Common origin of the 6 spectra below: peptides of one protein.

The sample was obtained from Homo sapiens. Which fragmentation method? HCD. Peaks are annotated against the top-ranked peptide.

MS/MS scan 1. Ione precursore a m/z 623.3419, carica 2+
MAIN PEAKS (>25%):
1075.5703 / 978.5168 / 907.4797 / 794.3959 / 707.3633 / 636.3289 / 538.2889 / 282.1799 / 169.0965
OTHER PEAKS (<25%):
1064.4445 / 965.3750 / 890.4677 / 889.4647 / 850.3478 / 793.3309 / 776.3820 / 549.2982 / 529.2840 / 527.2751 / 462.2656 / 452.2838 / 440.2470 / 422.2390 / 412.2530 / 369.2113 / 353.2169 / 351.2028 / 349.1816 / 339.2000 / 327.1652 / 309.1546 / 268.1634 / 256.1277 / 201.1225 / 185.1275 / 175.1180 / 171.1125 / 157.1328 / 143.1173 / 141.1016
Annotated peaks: internal PA-28 141.1016; a2 143.1173; internal AL-28 157.1328; internal PA 169.0965; b2 171.1125; y1 175.1180; internal AL 185.1275; internal LS 201.1225; b3 268.1634; internal PAL 282.1799; b4 339.2000; y3 349.1816; internal PALS 369.2113; internal PALSA 440.2470; b5 452.2838; y4 462.2656; y11-18(2+) 529.2840; y11(2+) 538.2889; y5 549.2982; y6 636.3289; y7 707.3633; y8-18 776.3820; y8 794.3959; y9-18 889.4647; y9 907.4797; y10 978.5168; y11 1075.5703
Sequences that fit:
#1 AVPALSASSLSSR 99%

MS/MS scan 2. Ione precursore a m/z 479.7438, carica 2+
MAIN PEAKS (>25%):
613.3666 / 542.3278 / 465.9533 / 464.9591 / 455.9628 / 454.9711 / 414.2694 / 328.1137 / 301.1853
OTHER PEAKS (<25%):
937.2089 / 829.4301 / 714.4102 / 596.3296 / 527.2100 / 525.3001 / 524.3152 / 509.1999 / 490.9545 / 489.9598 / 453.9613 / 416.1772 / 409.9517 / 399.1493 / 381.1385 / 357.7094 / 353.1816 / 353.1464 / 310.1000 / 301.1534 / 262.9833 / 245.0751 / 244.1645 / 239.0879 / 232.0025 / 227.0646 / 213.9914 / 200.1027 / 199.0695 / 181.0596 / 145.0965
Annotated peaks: internal AQ 200.1027; b2-18 227.0646; y2 244.1645; b2 245.0751; y3 301.1853; b3-18 328.1137; y7(2+) 357.7094; b4-18 399.1493; y4 414.2694; internal DTAQ 416.1772; y5-17 525.3001; b5-18 527.2100; y5 542.3278; y6 613.3666; y7 714.4102; y8 829.4301
Sequences that fit:
#1 EDTAQIGPK 99%

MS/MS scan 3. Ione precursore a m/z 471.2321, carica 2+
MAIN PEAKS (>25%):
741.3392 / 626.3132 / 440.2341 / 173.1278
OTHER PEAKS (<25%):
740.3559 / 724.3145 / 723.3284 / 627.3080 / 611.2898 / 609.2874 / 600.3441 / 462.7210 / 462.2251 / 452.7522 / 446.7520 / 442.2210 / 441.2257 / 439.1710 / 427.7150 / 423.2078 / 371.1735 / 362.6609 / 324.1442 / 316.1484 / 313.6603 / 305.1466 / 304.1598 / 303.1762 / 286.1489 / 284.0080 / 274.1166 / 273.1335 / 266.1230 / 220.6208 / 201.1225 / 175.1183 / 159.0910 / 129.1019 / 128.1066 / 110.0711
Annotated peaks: imm H 110.0711; imm W 159.0910; a2 173.1278; y1 175.1183; b2 201.1225; internal HQ 266.1230; y2-17 286.1489; y2 303.1762; y4-17(2+) 305.1466; y4(2+) 313.6603; b3 316.1484; internal WH 324.1442; y5-17(2+) 362.6609; y5(2+) 371.1735; y3-17 423.2078; y6(2+) 427.7150; internal N[Deamidated]WH 439.1710; y3 440.2341; prec-18(2+) 462.2251; prec-17(2+) 462.7210; y4-17 609.2874; y4 626.3132; y5-17 724.3145; y5 741.3392
Sequences that fit:
#1 SLN[Deamidated]WHQR 99%

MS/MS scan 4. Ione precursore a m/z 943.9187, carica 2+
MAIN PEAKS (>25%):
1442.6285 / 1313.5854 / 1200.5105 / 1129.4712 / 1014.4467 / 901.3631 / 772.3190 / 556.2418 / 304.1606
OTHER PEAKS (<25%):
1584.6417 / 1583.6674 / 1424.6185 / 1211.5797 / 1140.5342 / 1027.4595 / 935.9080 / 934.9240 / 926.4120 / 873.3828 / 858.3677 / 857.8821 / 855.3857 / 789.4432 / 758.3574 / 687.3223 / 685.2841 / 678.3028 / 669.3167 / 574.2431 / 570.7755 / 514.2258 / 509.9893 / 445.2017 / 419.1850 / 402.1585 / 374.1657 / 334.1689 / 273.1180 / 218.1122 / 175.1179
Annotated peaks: y1 175.1179; internal SGQ 273.1180; y2 304.1606; internal TSGQ 374.1657; y3-17 402.1585; y3 419.1850; b5 445.2017; y4 556.2418; b6 574.2431; b7-18 669.3167; y5 685.2841; b7 687.3223; b8 758.3574; y6 772.3190; b9-18 855.3857; y15(2+) 857.8821; b9 873.3828; y7 901.3631; prec-18(2+) 934.9240; y8 1014.4467; y9 1129.4712; y10 1200.5105; y11 1313.5854; y12-18 1424.6185; y12 1442.6285; b15 1583.6674
Sequences that fit:
#1 ATSGQELADLESEHDER 99%

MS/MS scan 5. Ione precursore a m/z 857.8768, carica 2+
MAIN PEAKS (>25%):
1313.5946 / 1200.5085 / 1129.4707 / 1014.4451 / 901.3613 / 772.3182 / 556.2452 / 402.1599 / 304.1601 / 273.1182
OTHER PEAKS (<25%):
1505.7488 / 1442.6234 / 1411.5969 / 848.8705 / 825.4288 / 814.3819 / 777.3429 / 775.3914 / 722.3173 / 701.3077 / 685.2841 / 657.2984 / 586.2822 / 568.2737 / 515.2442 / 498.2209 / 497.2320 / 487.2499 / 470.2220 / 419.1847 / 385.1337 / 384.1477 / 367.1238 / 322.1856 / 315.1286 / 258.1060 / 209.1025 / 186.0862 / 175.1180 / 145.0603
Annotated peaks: b2 145.0603; y1 175.1180; internal GQ 186.0862; internal QE 258.1060; b3 273.1182; y2 304.1601; internal GQE 315.1286; b4-18 384.1477; b4-17 385.1337; b4 402.1599; y3 419.1847; a5 487.2499; b5-18 497.2320; b5-17 498.2209; b5 515.2442; y4 556.2452; b6-18 568.2737; b6 586.2822; y11(2+) 657.2984; y5 685.2841; b7 701.3077; y6 772.3182; y13-17(2+) 777.3429; prec-18(2+) 848.8705; y7 901.3613; y8 1014.4451; y9 1129.4707; y10 1200.5085; y11 1313.5946; b13 1411.5969; y12 1442.6234
Sequences that fit:
#1 SGQELADLESEHDER 99%

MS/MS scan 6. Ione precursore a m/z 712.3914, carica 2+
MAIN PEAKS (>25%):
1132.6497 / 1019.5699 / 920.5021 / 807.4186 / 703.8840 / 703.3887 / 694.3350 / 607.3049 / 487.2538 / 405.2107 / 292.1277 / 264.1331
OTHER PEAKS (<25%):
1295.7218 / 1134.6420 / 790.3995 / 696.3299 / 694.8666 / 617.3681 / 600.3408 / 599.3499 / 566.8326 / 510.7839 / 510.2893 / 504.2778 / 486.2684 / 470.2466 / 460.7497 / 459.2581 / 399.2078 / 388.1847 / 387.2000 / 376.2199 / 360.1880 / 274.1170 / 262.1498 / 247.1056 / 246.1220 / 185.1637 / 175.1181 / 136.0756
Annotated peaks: imm Y 136.0756; y1 175.1181; y2 262.1498; a2 264.1331; b2-18 274.1170; b2 292.1277; internal YLV 376.2199; b3-18 387.2000; b3-17 388.1847; y3 399.2078; b3 405.2107; y8(2+) 460.7497; y4 470.2466; b4-18 486.2684; b4-17 487.2538; b4 504.2778; y9(2+) 510.2893; y10(2+) 566.8326; b5-18 599.3499; b5-17 600.3408; y5 607.3049; b5 617.3681; y6 694.3350; prec-18(2+) 703.3887; prec-17(2+) 703.8840; y7-17 790.3995; y7 807.4186; y8 920.5021; y9 1019.5699; y10 1132.6497; y11 1295.7218
Sequences that fit:
#1 QYLVLLSHAHSR 99%

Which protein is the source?
Zinc finger protein 692 (ZNF692, Q9BU19).

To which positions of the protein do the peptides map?
QYLVLLSHAHSR (81-92), ATSGQELADLESEHDER (151-167), SGQELADLESEHDER (153-167), AVPALSASSLSSR (254-266), EDTAQIGPK (309-317), SLNWHQR (431-437).

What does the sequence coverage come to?
58 out of 519 residues (11%).